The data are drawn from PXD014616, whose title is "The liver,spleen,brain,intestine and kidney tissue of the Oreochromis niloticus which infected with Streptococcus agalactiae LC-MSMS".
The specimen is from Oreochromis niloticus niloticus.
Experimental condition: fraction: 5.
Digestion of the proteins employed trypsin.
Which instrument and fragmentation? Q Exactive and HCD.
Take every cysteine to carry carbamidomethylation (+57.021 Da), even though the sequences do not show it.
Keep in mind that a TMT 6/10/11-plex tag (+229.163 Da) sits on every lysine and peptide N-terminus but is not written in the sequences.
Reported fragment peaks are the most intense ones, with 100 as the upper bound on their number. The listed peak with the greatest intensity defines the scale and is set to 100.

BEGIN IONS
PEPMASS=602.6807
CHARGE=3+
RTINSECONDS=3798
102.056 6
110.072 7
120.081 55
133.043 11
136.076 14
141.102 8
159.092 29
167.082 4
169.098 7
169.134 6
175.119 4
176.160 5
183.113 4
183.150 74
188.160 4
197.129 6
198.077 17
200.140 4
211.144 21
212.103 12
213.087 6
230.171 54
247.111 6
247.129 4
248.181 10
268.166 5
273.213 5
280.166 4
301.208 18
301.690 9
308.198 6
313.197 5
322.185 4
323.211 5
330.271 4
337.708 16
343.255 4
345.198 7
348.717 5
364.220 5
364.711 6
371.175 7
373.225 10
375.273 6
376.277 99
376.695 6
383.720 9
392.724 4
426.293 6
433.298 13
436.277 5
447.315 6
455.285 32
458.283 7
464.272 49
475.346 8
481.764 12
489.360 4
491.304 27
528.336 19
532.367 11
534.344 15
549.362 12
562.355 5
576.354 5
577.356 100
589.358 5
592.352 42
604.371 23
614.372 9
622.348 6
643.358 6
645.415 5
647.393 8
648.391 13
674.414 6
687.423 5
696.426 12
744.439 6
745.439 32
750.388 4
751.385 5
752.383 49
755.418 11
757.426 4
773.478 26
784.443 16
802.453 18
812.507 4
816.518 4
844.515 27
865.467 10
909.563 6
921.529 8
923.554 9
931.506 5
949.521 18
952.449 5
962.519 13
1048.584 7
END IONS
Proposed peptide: AYIPVAPICTDK
Confidence: very high
Elemental formula: C77[13C]8H138N16[15N]2O22S
Monoisotopic mass: 1805.0163 Da
Precursor mass error: +2.2 ppm
Bonds covered: 11 of 11
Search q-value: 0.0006
Protein's organism: Oreochromis niloticus
Residues whose order the peaks leave open: none
Peak annotations: immonium C(cam) 133.043 | immonium Y 136.076 | intact tag 230.171 | PVA internal 268.166 | a1 273.213 | b1 301.208 | PIC internal 371.175 | y1 376.277 | y4 2+ 376.695 | a2 436.277 | b2 464.272 | y6 2+ 481.764 | y2 491.304 | a3 549.362 | b3 577.356 | y3 592.352 | b4 674.414 | y4 752.383 | b5 773.478 | a6 816.518 | b6 844.515 | y5 865.467 | b7-H2O 923.554 | y6 962.519